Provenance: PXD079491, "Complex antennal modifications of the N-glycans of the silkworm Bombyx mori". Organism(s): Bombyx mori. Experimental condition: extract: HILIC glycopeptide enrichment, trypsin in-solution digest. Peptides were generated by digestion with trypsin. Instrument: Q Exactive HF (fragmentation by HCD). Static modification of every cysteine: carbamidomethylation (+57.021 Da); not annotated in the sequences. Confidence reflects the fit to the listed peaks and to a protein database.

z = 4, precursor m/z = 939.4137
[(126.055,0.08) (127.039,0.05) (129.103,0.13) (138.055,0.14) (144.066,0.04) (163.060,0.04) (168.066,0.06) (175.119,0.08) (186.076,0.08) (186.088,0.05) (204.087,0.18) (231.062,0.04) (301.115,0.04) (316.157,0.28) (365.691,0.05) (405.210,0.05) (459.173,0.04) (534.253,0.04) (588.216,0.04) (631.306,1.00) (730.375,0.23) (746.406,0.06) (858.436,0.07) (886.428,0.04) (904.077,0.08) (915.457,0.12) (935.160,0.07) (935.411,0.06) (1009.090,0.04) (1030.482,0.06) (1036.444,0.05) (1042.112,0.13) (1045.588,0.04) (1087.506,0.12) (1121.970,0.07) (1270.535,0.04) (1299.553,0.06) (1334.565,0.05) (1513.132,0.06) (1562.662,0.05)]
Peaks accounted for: {"175.12": "y1", "186.09": "internal GQ", "231.06": "b2", "301.12": "internal DGQ", "316.16": "y5++", "365.69": "y6++", "405.21": "y3", "459.17": "b4", "534.25": "y4", "588.22": "b5", "631.31": "y5", "730.38": "y6", "858.44": "y7", "915.46": "y8", "935.16": "precursor-NH3++++", "935.41": "precursor-NH3++++ iso1", "1009.09": "b29+++", "1030.48": "y9", "1042.11": "b30+++", "1087.51": "y10", "1121.97": "b20++", "1270.54": "b23++", "1334.57": "b25++", "1513.13": "b29++", "1562.66": "b30++"}
Best candidate: DDLDELNKTGS[Phospho]EGETTEEKAPEAGAGDGQVPETER
Confidence: 45%
Runners-up: DDLDELNKT[Phospho]GSEGETTEEKAPEAGAGDGQVPETER 15%; DDLDELNKTGSEGET[Phospho]TEEKAPEAGAGDGQVPETER 10%; DDLDELNKTGSEGETT[Phospho]EEKAPEAGAGDGQVPETER 10%